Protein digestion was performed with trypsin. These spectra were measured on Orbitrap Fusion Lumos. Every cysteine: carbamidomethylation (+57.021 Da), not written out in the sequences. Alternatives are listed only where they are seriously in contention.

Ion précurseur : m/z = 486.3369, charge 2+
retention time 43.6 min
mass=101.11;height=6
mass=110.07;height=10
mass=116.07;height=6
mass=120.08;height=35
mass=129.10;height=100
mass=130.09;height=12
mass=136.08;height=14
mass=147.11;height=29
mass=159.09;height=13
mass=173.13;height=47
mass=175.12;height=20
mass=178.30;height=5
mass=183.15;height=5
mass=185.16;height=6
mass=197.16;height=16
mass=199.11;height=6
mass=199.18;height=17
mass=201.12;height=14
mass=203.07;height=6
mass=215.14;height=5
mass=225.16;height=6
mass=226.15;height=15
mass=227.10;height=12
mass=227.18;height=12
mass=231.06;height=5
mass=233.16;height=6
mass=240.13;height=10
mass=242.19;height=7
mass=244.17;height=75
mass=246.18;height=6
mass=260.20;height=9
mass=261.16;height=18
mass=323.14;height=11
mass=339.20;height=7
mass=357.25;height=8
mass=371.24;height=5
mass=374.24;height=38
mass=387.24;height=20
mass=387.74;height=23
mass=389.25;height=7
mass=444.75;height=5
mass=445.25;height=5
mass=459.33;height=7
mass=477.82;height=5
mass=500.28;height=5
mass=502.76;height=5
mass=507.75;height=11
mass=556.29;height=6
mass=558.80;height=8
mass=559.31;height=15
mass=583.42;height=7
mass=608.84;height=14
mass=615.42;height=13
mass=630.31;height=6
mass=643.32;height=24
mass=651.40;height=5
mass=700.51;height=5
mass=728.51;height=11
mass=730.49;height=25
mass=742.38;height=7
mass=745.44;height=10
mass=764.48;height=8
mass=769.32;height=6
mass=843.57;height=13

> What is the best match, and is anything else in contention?
KLFILLPK 98%

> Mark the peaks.
129.10 y1-H2O, 244.17 y2, 374.24 internal LFI, 120.08 imm F, 147.11 y1, 730.49 y6, 226.15 y2-H2O, 615.42 b5, 843.57 y7, 130.09 y1-NH3, 728.51 b6, 357.25 y3, 583.42 y5, 389.25 b3, 242.19 b2, 225.16 b2-NH3, 101.11 a1, 477.82 p-NH3++, 371.24 b3-H2O, 700.51 a6

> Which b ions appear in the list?
b2, b3, b5 and b6.